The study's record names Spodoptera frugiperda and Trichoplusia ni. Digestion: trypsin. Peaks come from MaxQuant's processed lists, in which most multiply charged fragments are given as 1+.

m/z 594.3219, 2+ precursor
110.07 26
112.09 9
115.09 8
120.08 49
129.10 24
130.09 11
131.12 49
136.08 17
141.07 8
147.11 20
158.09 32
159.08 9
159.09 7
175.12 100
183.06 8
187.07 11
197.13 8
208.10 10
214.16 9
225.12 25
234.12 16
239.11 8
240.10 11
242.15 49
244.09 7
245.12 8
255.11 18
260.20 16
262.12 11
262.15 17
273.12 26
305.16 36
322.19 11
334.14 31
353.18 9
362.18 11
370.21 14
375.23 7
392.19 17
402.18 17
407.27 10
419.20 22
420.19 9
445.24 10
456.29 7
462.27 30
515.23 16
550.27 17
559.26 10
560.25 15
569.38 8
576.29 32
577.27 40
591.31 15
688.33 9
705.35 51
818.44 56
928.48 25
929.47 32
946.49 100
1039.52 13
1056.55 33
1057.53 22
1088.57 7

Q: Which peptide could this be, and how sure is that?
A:
1. IQQLNESLSR	0.99

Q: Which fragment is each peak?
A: y8 946.49, y1 175.12, y7 818.44, y6 705.35, b2 242.15, y9-H2O 1056.55, y8-NH3 929.47, y1-NH3 158.09, y4 462.27, b2-NH3 225.12, y8-H2O 928.48, y9-NH3 1057.53, y2 262.15, y5 591.31, b3 370.21, y4-NH3 445.24, a2 214.16, y6-NH3 688.33, immonium R-NH3 112.09, y6²⁺ 353.18, y2-NH3 245.12, y3 375.23, internal NE 244.09

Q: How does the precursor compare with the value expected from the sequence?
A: The theoretical m/z is 594.3226, which gives an error of -1.1 ppm.